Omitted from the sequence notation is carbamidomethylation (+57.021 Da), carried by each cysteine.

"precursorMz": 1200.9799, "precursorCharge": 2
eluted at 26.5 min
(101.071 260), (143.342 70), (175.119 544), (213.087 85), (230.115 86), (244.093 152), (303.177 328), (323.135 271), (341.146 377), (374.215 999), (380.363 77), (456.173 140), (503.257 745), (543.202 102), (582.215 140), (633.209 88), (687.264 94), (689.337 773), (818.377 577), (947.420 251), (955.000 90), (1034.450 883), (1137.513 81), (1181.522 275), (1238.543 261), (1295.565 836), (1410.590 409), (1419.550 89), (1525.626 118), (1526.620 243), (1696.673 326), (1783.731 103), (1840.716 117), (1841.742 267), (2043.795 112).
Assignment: ETQDSGSGNDDGGFSEEWEAQR
Confidence in the match: 99%
Modified residues: none
Elemental formula: C96H137N29O44
Monoisotopic mass: 2399.9374 Da
Matched intensity: 83%
Bonds covered: 14 of 21
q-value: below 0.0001
Protein match: Presenilin-1 (Psen1, P49769)
Protein positions: 323-344
Measured neutral mass: 2399.945 Da
Residues whose order the peaks leave open: E1-S7, G8-N9
Marked peaks: 101.071 (imm. Q) | 175.119 (y1) | 213.087 (b2-H2O) | 230.115 (internal TQ) | 244.093 (internal QD) | 303.177 (y2) | 341.146 (b3-H2O) | 374.215 (y3) | 456.173 (b4-H2O) | 503.257 (y4) | 543.202 (b5-H2O) | 687.264 (b7-H2O) | 689.337 (y5) | 818.377 (y6) | 947.420 (y7) | 1034.450 (y8) | 1181.522 (y9) | 1238.543 (y10) | 1295.565 (y11) | 1410.590 (y12) | 1525.626 (y13) | 1696.673 (y15)

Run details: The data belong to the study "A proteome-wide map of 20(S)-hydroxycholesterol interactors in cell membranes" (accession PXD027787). The sample comes from Mus musculus. Biotinylated probe pulldowns from NIH3T3 cell lysates; on-bead reduction, alkylation and trypsin digestion; C18 stage-tip desalting; TMT6/TMT10 labelling or label-free; Orbitrap Eclipse with real-time search and Q Exactive HF. Conditions of this sample: strain: NIH3T3; material: cell lysate; extract: biotinylated 20(S)-hydroxycholesterol probe pulldown. Cleavage enzyme: trypsin. Fragmentation | HCD.